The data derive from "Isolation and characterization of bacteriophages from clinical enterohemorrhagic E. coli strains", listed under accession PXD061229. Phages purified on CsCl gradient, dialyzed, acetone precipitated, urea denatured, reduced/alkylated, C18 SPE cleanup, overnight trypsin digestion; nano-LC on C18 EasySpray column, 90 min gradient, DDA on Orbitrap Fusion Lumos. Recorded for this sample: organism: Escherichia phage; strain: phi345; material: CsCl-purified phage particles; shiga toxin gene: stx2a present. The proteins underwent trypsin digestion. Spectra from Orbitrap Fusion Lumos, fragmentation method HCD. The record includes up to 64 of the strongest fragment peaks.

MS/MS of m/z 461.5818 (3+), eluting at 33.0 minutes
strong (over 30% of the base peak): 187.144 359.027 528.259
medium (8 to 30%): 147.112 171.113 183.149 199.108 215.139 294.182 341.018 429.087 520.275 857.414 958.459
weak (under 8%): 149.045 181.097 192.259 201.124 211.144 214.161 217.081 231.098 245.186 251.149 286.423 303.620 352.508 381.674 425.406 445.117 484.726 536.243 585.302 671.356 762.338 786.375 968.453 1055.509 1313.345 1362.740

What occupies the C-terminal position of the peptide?
Lysine (K)

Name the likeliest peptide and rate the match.
1. TILPTAEHPEFK | 0.99

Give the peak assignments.
147.112 = y1, 171.113 = internal-PT-CO, 181.097 = internal-PT-H2O, 183.149 = internal-LP-CO, 187.144 = a2, 199.108 = internal-PT, 211.144 = internal-LP, 215.139 = b2, 294.182 = y2, 352.508 = y9^3, 520.275 = y4, 528.259 = y9^2, 536.243 = internal-PTAEH, 786.375 = y6, 857.414 = y7, 958.459 = y8, 1055.509 = y9